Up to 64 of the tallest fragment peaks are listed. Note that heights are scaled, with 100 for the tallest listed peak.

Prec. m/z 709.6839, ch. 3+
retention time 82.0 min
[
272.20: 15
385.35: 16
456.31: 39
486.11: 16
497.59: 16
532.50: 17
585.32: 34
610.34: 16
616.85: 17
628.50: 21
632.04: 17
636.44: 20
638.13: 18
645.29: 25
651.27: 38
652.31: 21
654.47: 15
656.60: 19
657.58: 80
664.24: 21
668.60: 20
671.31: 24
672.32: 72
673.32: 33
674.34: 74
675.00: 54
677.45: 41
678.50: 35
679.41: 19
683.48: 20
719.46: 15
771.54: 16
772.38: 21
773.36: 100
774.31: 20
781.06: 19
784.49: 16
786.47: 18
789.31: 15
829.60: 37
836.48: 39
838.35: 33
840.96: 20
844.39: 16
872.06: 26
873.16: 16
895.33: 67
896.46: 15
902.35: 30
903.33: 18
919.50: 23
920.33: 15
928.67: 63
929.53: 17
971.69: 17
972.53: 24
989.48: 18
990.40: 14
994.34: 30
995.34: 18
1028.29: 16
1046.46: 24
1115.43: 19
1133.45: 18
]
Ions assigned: 272.20: y2; 385.35: y3; 456.31: y4; 585.32: y5; 616.85: y12^2+; 636.44: y13-H2O^2+; 645.29: y13^2+; 672.32: y6; 673.32: y6 isotope; 719.46: b15-H2O^2+; 773.36: y7; 774.31: y7 isotope; 836.48: b17^2+; 838.35: b8; 872.06: b18^2+; 895.33: b9; 896.46: b9 isotope; 902.35: y8; 903.33: y8 isotope; 919.50: b19-H2O^2+; 928.67: b19^2+; 989.48: y9; 990.40: y9 isotope; 994.34: b10; 995.34: b10 isotope; 1046.46: y10; 1133.45: y11
Sequences that fit:
- GTHTGVWVGVSGSETSEALSR(+10.01) (99%)
Formula: C83[13C]6H141N23[15N]4O33 | Calculated mass: 2126.0268 Da | Error: +1.5 ppm | Matched intensity: 48% | Bond coverage: 12 of 20 | Protein match: Fatty acid synthase (FASN, P49327) | Taxon: Homo sapiens | Precursor neutral mass: 2126.030 Da | Order not shown by the fragments: G1-V8, S20-R21

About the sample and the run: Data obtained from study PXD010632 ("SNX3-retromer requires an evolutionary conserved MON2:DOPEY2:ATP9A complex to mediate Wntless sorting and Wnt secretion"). Source species: Homo sapiens. Recorded for this sample: strain: RPE-1; material: cell lysate; extract: GFP nanotrap immunoprecipitation; silac channels: GFP (light), GFP-SNX3 (medium), GFP-SNX12 (heavy). Proteins were cut into peptides with trypsin. The mass spectrometer used was LTQ Orbitrap Velos, with CID as the fragmentation method. Fragments were measured at unit resolution, so match them within 0.5 m/z.